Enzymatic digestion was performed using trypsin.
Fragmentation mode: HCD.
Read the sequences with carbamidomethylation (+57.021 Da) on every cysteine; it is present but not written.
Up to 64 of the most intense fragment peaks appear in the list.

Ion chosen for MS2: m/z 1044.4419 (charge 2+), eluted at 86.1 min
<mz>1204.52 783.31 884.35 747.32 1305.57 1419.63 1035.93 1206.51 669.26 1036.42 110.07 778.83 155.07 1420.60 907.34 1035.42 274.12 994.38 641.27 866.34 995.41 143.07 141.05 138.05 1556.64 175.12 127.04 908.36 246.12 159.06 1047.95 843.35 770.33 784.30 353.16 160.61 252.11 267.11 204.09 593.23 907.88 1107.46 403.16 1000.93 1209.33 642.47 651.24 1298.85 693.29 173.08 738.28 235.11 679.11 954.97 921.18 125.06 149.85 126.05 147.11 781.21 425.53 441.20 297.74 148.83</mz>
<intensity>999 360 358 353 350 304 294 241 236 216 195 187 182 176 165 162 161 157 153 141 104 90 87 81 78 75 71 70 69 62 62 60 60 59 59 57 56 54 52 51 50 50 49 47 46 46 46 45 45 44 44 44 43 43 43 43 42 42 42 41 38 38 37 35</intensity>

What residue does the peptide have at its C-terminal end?
Arginine, written R.

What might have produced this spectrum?
SWEEHNTPLSCPECWR (confidence 0.99)

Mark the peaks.
110.07 is imm H, 175.12 is y1, 246.12 is a2, 252.11 is internal HN, 267.11 is internal EH, 274.12 is b2, 353.16 is internal HNT, 403.16 is b3, 641.27 is a5, 651.24 is b5-H2O, 669.26 is b5, 747.32 is y5, 770.33 is y12-NH3++, 778.83 is y12++, 783.31 is b6, 843.35 is y13++, 866.34 is b7-H2O, 884.35 is b7, 907.34 is y6, 907.88 is y14++, 994.38 is y7, 1000.93 is y15++, 1035.42 is prec-H2O++, 1035.93 is prec-NH3++, 1107.46 is y8, 1204.52 is y9, 1305.57 is y10, 1419.63 is y11, 1420.60 is b12-H2O, 1556.64 is y12

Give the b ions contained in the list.
b2, b3, b5, b6 and b7.

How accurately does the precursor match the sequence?
The error is +3.2 ppm relative to the theoretical m/z of 1044.4385.